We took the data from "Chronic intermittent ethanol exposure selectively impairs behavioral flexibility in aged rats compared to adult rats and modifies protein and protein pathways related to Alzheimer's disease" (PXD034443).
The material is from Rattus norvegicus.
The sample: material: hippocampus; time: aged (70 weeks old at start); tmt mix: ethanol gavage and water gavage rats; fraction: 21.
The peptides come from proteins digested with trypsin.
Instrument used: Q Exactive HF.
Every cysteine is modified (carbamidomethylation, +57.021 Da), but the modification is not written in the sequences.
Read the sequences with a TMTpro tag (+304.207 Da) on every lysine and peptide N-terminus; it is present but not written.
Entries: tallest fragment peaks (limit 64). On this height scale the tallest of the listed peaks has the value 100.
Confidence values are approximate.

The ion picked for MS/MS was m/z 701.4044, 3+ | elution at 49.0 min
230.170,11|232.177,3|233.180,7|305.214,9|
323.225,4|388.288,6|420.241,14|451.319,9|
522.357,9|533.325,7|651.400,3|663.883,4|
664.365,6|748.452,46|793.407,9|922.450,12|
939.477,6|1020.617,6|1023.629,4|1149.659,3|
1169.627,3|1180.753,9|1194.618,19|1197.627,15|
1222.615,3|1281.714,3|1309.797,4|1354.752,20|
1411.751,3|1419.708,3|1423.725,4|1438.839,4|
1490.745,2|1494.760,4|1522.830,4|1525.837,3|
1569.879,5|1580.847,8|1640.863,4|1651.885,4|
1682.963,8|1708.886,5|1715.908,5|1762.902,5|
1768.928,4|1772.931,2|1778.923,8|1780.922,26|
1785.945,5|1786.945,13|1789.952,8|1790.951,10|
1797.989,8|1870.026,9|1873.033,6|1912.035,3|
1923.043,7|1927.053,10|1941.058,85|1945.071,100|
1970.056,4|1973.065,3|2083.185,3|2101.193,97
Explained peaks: 451.32 = y1, 522.36 = y2, 651.40 = y3, 748.45 = y4, 1180.75 = y5, 1309.80 = y6, 1438.84 = y7, 1569.88 = y8, 1682.96 = y9, 420.24 = b1, 533.33 = b2, 664.37 = b3, 793.41 = b4, 922.45 = b5, 1354.75 = b6, 1580.85 = b8, 1651.89 = b9, 305.21 = whole tag
What it could be:
- DIMEEKPEAK: almost certain, 99%
Modified residues: only the fixed ones
Calculated mass: 2101.1911 Da
Intensity explained: 25%
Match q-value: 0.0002
Protein match: Cytochrome c oxidase assembly protein COX19 (Cox19, D3ZIS5)
Taxon: Rattus norvegicus
Stretches of unproven order: none